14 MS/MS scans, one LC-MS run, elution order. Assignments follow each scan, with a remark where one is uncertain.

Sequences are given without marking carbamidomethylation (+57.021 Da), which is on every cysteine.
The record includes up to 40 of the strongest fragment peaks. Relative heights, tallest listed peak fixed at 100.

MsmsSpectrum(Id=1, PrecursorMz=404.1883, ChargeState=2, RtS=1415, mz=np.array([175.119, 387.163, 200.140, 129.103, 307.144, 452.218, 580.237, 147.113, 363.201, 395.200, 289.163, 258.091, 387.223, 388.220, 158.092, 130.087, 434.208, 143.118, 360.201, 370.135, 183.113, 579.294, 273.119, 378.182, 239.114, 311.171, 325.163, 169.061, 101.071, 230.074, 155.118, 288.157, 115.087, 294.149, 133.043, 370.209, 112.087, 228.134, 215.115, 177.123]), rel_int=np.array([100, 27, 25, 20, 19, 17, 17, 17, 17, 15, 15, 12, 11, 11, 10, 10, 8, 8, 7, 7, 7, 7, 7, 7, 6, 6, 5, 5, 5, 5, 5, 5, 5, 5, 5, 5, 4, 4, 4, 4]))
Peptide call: NLSDACK
Match confidence: 0.75
Identified fragments: 147.11 y1, 307.14 y2, 378.18 y3, 580.24 y5, 228.13 b2, 129.10 y1-H2O, 130.09 y1-NH3, 200.14 a2, 133.04 imm C(cam)

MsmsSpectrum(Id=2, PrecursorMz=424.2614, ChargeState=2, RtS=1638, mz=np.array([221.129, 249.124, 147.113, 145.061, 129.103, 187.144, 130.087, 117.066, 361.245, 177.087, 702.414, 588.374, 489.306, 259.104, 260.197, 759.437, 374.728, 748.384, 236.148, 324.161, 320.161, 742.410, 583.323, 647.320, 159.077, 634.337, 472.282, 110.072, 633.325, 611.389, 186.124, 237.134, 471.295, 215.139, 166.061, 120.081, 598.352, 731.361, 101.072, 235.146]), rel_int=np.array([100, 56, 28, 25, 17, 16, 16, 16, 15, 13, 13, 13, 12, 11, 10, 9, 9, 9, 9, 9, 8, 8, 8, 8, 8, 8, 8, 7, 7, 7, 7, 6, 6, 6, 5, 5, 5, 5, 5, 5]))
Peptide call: VHHLTLK
Match confidence: 0.80
Identified fragments: 147.11 y1, 260.20 y2, 361.25 y3, 611.39 y5, 374.73 y6^2, 237.13 b2, 129.10 y1-H2O, 130.09 y1-NH3, 110.07 imm H

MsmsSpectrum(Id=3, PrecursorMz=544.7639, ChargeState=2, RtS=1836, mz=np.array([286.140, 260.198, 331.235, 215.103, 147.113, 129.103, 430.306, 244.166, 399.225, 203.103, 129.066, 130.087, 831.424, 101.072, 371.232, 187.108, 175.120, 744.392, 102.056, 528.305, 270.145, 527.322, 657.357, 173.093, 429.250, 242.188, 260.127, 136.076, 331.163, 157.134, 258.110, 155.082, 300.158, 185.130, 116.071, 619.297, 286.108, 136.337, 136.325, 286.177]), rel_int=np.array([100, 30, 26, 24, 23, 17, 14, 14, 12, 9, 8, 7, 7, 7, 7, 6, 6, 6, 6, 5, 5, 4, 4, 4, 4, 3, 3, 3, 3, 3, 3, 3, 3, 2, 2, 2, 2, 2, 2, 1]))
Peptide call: GAESSIDGQPK
Match confidence: 0.98
Modifications: none; Calculated mass: 1087.5146 Da; Explained intensity: 52%
Identified fragments: 147.11 y1, 244.17 y2, 429.25 y4, 657.36 y6, 744.39 y7, 831.42 y8, 129.07 b2, 258.11 b3, 129.10 y1-H2O, 130.09 y1-NH3, 101.07 a2, 286.14 internal IDG, 102.06 imm E

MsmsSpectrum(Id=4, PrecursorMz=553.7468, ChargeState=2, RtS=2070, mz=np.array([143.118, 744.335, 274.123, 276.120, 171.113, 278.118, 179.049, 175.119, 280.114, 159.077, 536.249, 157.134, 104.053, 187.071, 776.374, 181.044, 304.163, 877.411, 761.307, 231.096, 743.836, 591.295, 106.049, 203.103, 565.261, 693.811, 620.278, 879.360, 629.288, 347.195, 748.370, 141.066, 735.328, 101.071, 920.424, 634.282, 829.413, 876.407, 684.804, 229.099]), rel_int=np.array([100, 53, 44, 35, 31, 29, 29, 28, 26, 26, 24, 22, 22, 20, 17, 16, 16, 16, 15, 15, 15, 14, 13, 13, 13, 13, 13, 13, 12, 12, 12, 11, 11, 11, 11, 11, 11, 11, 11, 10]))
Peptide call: ADGSGQMDVAR
Match confidence: 0.70
Identified fragments: 175.12 y1, 591.30 y5, 776.37 y7, 920.42 y9, 187.07 b2, 159.08 a2, 101.07 imm Q, 104.05 imm M

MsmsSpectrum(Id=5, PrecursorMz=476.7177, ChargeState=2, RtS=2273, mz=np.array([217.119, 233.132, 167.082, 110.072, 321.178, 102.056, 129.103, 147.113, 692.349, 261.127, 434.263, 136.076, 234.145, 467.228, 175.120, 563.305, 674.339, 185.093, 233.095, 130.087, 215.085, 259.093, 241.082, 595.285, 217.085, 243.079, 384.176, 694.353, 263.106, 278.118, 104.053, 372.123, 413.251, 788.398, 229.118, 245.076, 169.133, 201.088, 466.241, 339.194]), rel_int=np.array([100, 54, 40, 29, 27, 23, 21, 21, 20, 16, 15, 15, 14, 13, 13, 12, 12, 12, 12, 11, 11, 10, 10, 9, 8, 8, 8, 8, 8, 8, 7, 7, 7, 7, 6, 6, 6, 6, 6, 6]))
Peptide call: EMEELSSK
Match confidence: 0.99
Modifications: none; Calculated mass: 951.4219 Da; Explained intensity: 52%
Identified fragments: 147.11 y1, 234.15 y2, 321.18 y3, 434.26 y4, 563.31 y5, 692.35 y6, 129.10 y1-H2O, 130.09 y1-NH3, 217.12 y2-NH3, 674.34 y6-H2O, 243.08 b2-H2O, 372.12 b3-H2O, 102.06 a1, 233.10 a2, 241.08 internal EE-H2O, 259.09 internal EE, 104.05 imm M

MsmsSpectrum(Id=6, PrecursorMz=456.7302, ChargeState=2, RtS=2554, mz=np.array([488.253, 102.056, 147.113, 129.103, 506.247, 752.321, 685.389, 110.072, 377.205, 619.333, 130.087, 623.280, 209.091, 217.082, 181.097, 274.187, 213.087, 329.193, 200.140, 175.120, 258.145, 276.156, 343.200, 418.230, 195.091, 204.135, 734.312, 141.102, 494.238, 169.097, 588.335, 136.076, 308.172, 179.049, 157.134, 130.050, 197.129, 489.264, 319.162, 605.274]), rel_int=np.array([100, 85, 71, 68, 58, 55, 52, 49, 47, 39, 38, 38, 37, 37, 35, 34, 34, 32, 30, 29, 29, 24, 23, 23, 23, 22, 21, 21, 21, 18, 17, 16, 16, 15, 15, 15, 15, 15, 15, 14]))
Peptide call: not identified
A peptide near this m/z would explain some peaks: LGHGEEELETEK [z=3] - 147.11 y1, 276.16 y2, 308.17 b3, 377.21 y3, 494.24 b5, 506.25 y4, 619.33 y5, 623.28 b6, 752.32 b7

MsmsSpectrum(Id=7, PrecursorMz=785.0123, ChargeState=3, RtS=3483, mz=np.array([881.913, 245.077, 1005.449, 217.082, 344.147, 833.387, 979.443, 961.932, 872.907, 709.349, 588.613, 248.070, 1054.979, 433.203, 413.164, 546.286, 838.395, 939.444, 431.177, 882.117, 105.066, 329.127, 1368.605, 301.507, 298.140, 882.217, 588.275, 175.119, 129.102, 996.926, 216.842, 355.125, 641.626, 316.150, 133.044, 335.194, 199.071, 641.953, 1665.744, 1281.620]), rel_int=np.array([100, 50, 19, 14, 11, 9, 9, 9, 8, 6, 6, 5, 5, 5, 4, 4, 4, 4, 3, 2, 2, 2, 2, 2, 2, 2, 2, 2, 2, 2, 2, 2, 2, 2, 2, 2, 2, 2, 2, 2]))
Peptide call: DEVSCPPAESSSKPSAEEMTSK
Match confidence: 0.90
Modifications: only the fixed ones; Calculated mass: 2352.0097 Da; Explained intensity: 83%
Identified fragments: 335.19 y3, 298.14 y5^2, 979.44 y9, 1281.62 y12, 1665.74 y16, 833.39 y16^2, 881.91 y17^2, 961.93 y18^2, 1005.45 y19^2, 1054.98 y20^2, 245.08 b2, 344.15 b3, 431.18 b4, 129.10 y1-H2O, 872.91 y17-H2O^2, 996.93 y19-NH3^2, 413.16 b4-H2O, 217.08 a2, 316.15 a3, 248.07 internal SC, 133.04 imm C(cam)

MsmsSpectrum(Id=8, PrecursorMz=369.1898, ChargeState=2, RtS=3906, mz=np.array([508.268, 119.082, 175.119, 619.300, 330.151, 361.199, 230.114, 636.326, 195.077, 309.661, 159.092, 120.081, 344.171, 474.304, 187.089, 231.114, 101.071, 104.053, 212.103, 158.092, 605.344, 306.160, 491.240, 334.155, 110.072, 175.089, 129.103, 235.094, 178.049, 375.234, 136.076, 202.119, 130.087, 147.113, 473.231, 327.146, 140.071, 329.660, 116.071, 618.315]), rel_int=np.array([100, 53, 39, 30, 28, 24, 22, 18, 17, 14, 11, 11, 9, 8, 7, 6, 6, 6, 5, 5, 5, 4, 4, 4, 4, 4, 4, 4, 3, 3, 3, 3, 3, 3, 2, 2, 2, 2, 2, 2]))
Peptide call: no reliable match

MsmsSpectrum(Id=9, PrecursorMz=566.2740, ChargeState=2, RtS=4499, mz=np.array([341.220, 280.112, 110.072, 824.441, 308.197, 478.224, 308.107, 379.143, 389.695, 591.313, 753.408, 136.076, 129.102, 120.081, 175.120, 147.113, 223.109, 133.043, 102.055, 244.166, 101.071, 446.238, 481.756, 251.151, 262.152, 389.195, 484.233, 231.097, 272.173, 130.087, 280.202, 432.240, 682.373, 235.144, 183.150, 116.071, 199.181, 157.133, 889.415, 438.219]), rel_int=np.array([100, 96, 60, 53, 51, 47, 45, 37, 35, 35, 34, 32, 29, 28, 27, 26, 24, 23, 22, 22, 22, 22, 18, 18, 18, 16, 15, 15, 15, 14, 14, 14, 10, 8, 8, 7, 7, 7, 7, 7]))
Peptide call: unidentified

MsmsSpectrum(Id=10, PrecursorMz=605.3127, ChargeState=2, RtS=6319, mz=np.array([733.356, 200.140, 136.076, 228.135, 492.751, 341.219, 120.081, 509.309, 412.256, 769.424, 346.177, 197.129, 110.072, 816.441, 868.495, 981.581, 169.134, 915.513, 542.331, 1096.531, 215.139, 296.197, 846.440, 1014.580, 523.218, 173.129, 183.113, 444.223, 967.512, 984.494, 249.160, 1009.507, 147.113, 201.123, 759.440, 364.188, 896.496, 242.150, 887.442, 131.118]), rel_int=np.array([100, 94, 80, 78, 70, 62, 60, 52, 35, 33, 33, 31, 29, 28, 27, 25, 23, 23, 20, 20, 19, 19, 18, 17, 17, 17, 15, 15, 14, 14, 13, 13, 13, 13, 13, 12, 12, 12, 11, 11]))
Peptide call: ISYLPICSEK
Match confidence: 0.98
Modifications: only the fixed ones; Calculated mass: 1208.6111 Da; Explained intensity: 29%
Identified fragments: 147.11 y1, 523.22 y4, 733.36 y6, 846.44 y7, 1009.51 y8, 1096.53 y9, 201.12 b2, 364.19 b3, 183.11 b2-H2O, 346.18 b3-H2O, 173.13 a2, 136.08 imm Y

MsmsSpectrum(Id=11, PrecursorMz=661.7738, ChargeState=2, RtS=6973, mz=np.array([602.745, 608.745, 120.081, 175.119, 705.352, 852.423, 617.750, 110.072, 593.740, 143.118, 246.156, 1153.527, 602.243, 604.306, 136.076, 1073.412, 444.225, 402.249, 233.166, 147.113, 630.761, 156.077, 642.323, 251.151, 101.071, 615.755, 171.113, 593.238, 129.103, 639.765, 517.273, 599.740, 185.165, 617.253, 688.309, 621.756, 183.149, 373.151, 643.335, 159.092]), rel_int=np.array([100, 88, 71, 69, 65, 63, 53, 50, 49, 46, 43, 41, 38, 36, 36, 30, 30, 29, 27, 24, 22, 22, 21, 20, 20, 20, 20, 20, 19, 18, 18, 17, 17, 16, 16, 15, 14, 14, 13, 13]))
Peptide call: unknown

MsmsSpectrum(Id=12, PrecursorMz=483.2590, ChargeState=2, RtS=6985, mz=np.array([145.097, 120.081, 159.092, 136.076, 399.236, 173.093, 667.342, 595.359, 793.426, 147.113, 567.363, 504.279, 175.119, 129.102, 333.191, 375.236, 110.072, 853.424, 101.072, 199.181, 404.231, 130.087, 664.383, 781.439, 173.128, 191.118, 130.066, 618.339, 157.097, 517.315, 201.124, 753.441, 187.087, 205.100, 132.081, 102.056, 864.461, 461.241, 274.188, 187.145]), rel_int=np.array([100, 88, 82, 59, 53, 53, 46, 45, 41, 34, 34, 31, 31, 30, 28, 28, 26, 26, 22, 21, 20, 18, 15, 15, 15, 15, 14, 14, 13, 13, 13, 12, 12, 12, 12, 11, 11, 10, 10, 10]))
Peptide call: TAEFLAWK
Match confidence: 0.99
Modifications: none; Calculated mass: 964.5018 Da; Explained intensity: 48%
Identified fragments: 147.11 y1, 333.19 y2, 404.23 y3, 517.32 y4, 664.38 y5, 793.43 y6, 864.46 y7, 173.09 b2, 129.10 y1-H2O, 130.09 y1-NH3, 145.10 a2, 461.24 internal AEFL, 102.06 imm E, 120.08 imm F, 159.09 imm W

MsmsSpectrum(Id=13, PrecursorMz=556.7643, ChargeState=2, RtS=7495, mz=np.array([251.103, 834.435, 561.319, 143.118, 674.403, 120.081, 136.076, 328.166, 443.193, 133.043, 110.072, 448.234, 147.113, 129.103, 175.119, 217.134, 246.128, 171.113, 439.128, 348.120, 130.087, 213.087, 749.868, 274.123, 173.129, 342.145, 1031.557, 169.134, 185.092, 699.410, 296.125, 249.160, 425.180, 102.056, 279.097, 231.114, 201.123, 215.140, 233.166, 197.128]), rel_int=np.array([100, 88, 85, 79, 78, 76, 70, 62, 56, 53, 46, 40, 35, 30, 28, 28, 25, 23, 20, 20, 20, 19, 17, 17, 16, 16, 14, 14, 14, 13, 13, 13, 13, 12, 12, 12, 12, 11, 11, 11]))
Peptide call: DYCLICLR
Match confidence: 0.90
Modifications: only the fixed ones; Calculated mass: 1111.5154 Da; Explained intensity: 43%
Identified fragments: 175.12 y1, 448.23 y3, 561.32 y4, 674.40 y5, 834.44 y6, 279.10 b2, 439.13 b3, 251.10 a2, 133.04 imm C(cam), 136.08 imm Y

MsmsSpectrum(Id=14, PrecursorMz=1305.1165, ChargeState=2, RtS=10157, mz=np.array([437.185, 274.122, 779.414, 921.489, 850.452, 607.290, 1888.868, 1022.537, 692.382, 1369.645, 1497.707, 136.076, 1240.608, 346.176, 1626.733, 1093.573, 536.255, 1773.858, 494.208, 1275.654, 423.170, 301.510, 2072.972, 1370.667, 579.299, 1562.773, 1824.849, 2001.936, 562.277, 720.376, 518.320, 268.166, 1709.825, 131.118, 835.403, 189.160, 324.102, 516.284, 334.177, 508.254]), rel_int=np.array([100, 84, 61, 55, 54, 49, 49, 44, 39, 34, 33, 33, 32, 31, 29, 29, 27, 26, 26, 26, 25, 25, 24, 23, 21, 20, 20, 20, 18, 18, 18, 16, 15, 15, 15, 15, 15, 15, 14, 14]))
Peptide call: unidentified

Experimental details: Sample conditions: organism: Gallus gallus; fraction: high-pH fraction 7. Protein cleavage by trypsin. Spectra were acquired by HCD fragmentation; the instrument was Q Exactive.